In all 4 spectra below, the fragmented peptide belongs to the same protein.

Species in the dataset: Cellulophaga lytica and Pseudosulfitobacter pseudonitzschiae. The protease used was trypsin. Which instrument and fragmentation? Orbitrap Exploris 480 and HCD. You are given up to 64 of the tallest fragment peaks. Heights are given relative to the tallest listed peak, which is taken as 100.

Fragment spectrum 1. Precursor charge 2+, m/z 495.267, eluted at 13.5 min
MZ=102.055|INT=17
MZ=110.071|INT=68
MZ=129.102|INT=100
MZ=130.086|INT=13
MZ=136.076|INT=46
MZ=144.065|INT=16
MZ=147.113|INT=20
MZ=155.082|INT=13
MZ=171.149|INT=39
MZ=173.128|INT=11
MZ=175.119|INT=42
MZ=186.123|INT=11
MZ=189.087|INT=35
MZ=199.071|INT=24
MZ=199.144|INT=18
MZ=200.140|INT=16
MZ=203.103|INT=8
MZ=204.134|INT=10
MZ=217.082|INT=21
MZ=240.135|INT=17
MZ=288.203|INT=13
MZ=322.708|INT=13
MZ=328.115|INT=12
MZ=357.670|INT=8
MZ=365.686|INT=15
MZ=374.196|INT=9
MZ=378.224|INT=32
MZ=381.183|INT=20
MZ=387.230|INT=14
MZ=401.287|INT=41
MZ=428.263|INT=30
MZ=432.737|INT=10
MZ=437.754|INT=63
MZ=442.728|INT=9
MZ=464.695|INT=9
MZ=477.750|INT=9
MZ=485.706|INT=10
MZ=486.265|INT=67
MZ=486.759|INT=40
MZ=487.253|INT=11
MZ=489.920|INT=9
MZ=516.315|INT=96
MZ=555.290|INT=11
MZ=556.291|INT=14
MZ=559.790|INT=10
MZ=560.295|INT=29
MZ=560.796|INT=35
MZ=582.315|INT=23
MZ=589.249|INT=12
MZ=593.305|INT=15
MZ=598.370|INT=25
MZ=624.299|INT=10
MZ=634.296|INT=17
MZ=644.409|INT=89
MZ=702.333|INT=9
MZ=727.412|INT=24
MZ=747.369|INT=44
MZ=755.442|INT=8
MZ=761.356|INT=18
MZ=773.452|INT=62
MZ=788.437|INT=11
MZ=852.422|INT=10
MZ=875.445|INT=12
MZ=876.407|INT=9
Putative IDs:
1) DTEKDILR (99%)
Fragment assignments:
516.32 y4
644.41 y5
486.27 prec-H2O²⁺
437.75 y7²⁺
773.45 y6
175.12 y1
401.29 y3
486.76 prec-NH3²⁺
189.09 a2
378.22 y6-H2O²⁺
199.07 b2-H2O
217.08 b2
102.06 Imm-E
387.23 y6²⁺
288.20 y2
322.71 y5²⁺
589.25 b5
328.12 b3-H2O
702.33 b6
755.44 y6-H2O

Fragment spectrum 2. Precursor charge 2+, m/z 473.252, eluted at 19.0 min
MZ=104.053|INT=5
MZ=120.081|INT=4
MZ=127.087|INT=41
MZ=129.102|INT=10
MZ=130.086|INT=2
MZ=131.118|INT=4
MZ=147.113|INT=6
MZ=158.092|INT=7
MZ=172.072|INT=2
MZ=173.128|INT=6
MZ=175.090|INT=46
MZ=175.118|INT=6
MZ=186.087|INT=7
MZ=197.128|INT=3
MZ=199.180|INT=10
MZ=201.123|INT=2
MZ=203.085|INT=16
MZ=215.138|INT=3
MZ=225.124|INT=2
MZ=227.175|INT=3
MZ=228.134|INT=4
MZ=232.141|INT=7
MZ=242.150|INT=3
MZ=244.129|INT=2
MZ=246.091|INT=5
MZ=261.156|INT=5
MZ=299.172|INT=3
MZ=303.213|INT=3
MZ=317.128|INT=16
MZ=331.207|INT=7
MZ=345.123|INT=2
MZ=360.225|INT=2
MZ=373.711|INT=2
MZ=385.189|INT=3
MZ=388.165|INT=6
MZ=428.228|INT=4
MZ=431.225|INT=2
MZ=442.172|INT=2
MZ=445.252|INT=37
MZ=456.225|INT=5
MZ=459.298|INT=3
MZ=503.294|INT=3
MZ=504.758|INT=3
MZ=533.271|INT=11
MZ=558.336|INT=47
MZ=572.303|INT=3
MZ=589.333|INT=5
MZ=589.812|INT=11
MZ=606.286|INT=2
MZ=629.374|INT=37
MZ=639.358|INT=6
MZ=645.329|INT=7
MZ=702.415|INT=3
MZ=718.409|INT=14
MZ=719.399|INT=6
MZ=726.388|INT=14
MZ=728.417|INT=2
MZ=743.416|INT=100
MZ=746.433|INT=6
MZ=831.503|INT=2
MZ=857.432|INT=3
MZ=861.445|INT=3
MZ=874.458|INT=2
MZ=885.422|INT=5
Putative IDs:
1) AMNALNVGR (99%)
Fragment assignments:
743.42 y7
558.34 y5
175.09 a2
629.37 y6
445.25 y4
317.13 b3
203.09 b2
726.39 y7-NH3
158.09 y1-NH3
232.14 y2
186.09 NA internal
331.21 y3
388.17 b4
175.12 y1
104.05 Imm-M
246.09 MN internal
428.23 y4-NH3
228.13 LN internal
857.43 y8-NH3
299.17 NAL internal
874.46 y8

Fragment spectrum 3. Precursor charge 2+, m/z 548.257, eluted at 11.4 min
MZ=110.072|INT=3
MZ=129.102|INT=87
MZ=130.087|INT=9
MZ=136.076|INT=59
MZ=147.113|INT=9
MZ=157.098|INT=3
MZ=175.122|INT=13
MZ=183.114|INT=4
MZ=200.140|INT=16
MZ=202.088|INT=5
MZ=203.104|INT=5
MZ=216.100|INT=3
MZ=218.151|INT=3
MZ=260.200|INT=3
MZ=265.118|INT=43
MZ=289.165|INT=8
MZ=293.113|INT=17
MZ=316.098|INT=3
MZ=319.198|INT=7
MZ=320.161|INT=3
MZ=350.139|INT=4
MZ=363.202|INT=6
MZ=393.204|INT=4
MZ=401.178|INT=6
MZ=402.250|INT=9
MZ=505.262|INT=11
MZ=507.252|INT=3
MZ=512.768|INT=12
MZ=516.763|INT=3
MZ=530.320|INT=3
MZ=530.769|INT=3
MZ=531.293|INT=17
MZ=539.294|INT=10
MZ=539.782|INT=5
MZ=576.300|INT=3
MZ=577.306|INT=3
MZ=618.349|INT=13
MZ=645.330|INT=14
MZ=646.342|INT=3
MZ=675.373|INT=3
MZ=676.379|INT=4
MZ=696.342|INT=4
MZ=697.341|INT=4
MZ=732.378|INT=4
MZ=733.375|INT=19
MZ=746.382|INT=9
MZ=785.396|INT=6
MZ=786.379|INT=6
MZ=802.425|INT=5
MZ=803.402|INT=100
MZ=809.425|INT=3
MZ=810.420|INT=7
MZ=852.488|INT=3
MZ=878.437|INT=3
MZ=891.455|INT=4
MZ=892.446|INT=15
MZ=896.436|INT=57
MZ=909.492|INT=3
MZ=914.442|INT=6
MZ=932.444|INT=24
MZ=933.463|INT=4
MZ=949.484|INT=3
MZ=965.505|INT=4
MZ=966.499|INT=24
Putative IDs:
1) YEGTNEINR (99%)
Fragment assignments:
803.40 y7
136.08 Imm-Y
265.12 a2
932.44 y8
531.29 y4
293.11 b2
645.33 y5
175.12 y1
402.25 y3
746.38 y6
289.17 y2
914.44 y8-H2O
785.40 y7-H2O
786.38 y7-NH3
350.14 b3
393.20 y7-H2O²⁺
216.10 TN internal

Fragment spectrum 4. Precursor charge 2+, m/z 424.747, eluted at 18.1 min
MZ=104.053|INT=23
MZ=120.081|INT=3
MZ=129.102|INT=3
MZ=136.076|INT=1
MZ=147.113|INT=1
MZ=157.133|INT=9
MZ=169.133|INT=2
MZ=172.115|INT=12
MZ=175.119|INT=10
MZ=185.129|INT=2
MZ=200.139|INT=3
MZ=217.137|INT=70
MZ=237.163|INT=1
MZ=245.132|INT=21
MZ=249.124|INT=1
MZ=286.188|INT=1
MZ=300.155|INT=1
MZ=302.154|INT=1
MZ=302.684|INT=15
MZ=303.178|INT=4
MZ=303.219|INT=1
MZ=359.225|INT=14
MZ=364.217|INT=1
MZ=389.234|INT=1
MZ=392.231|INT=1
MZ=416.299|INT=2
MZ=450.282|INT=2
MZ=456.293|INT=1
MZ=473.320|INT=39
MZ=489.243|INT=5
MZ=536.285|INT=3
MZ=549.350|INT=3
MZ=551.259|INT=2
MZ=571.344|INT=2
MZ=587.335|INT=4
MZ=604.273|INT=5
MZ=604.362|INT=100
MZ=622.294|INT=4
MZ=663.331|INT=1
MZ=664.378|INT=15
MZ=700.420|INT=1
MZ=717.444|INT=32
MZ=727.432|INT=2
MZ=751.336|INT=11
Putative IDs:
1) MLMGLKR (99%)
Fragment assignments:
604.36 y5
217.14 a2
473.32 y4
717.44 y6
104.05 Imm-M
245.13 b2
302.68 y5²⁺
359.23 y6²⁺
175.12 y1
587.34 y5-NH3
416.30 y3
456.29 y4-NH3
237.16 y4²⁺
700.42 y6-NH3
286.19 y2-NH3
302.15 LMG internal

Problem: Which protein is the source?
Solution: Butyryl-CoA dehydrogenase (Celly_2543, F0RIL6, Cellulophaga lytica).

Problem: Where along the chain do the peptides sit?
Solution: DTEKDILR (3-10), AMNALNVGR (263-271), YEGTNEINR (409-417), MLMGLKR (567-573).

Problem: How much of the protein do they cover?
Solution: 5% (33 of 602 residues).